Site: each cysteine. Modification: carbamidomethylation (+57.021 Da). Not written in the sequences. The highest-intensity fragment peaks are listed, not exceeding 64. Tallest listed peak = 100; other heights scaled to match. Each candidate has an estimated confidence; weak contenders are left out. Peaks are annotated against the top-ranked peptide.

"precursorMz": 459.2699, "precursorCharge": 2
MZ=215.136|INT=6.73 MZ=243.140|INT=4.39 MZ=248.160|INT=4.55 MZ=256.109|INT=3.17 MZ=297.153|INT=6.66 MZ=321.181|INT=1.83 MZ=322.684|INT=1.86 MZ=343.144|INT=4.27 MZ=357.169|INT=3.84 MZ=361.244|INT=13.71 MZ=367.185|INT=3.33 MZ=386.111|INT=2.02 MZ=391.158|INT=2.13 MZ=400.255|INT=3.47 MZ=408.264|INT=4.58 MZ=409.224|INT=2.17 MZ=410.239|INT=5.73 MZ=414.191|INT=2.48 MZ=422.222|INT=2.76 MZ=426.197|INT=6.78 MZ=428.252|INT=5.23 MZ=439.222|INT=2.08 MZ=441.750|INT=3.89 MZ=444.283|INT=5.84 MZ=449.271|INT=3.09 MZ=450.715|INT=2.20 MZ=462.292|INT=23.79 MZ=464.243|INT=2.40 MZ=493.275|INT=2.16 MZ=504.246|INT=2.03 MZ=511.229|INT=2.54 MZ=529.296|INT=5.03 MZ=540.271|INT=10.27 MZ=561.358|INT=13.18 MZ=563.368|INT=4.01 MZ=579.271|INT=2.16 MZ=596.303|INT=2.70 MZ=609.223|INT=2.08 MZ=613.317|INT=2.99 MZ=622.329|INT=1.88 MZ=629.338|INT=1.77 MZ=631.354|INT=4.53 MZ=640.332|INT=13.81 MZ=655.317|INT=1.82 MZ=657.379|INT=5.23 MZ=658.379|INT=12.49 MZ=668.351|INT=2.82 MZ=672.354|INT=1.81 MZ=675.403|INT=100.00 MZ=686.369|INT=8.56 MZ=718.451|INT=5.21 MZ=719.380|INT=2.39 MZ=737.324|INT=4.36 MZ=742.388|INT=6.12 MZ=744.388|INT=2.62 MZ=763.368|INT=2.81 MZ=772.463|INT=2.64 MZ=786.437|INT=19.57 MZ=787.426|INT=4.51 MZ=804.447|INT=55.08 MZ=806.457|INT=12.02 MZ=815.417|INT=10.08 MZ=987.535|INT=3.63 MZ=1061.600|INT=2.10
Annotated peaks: 248.160: y2 | 361.244: y3 | 462.292: y4 | 561.358: y5 | 675.403: y6 | 804.447: y7 | 444.283: y4-18 | 658.379: y6-17 | 786.437: y7-18 | 787.426: y7-17 | 439.222: b4-17 | 540.271: b5-17 | 215.136: a2 | 428.252: internal NVTL
Ranking:
* LENVTLTK, probability 99%
Elemental formula: C40H72N10O14
Theoretical neutral mass: 916.5229 Da
Precursor mass error: +2.5 ppm
Explained intensity: 59%
Bond coverage: 6 of 7
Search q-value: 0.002
Order taken from the database: T7-K8

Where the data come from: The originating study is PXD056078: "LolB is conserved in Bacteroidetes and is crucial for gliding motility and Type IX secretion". Sample organism: Flavobacterium johnsoniae. Digest: trypsin. The experiment used timsTOF Pro as its mass spectrometer.